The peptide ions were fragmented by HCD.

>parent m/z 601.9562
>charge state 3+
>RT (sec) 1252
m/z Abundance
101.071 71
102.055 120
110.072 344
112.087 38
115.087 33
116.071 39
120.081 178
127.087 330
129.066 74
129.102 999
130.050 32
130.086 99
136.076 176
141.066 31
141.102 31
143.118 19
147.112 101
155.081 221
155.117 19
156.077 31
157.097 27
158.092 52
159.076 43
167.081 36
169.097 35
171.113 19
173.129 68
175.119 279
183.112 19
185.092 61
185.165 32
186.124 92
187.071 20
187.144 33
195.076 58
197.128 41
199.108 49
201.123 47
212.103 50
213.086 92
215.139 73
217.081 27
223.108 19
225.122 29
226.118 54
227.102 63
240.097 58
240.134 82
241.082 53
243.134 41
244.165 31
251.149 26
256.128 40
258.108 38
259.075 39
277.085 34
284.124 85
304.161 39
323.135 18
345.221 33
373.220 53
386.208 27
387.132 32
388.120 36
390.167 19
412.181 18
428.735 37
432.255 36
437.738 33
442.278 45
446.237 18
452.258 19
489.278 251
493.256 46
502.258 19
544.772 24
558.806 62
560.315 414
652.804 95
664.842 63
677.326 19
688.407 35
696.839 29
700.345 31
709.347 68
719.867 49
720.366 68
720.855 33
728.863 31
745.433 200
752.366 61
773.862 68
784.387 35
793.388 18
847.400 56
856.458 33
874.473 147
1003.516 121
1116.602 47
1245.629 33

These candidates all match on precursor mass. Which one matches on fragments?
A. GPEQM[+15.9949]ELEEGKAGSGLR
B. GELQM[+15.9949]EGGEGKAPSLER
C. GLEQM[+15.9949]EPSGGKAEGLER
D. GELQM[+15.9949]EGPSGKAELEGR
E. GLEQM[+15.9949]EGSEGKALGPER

Candidate A: GPEQM[+15.9949]ELEEGKAGSGLR. The b and y ion matches total 19 for A, 3 for B, 5 for C, 2 for D and 3 for E.

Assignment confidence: high
Interpreted peaks:
101.07: imm Q
102.06: imm E
112.09: imm R-NH3
127.09: a2
155.08: b2
158.09: y1-NH3
175.12: y1
256.13: a3
284.12: b3
345.22: y3
373.22: y8++
390.17: internal-M[+15.9949]EL
412.18: b4
428.74: y9-H2O++
432.26: y4
437.74: y9++
489.28: y5
493.26: y10-H2O++
502.26: y10++
558.81: y11++
560.32: y6
664.84: y13-CH4SO++
688.41: y7
696.84: y13++
745.43: y8
752.37: y14-NH3++
856.46: y9-H2O
874.47: y9
1003.52: y10
1116.60: y11
1245.63: y12